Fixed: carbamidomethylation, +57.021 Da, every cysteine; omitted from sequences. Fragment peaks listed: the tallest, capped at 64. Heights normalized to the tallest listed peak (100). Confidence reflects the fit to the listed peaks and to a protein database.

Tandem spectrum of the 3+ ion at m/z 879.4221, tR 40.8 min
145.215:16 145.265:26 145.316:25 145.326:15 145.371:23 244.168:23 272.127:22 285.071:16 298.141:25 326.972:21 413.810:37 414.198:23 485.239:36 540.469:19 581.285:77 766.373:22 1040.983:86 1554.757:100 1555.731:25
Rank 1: AAEAAAAPAESAAPAAGEEPSKEEGEPK 0.60
Precursor neutral mass: 2635.244 Da
Peaks accounted for:
- 244.168: y2
- 272.127: b3
- 298.141: int PAE
- 414.198: b5
- 485.239: b6
- 1040.983: y21++
- 1554.757: y15

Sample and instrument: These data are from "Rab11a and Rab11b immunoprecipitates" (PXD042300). Sample source (organism): Homo sapiens. HEK293T cells transiently transfected with 3xFLAG-RAB11A or -RAB11B; lysates immunoprecipitated with anti-FLAG M2 agarose; SDS-PAGE, Sypro Ruby stain, gel cut into bands; in-gel trypsin digestion, C18 desalting; LC-MS/MS on Q Exactive HF. Sample details: strain: HEK293T; material: cell lysate immunoprecipitate; genotype: transient overexpression of 3xFLAG-RAB11A; treatment: pull-down bait: FLAG-RAB11A; extract: anti-FLAG M2 immunoprecipitate, SDS-PAGE in-gel trypsin digest. Digestion: trypsin. Acquired on Q Exactive HF with HCD.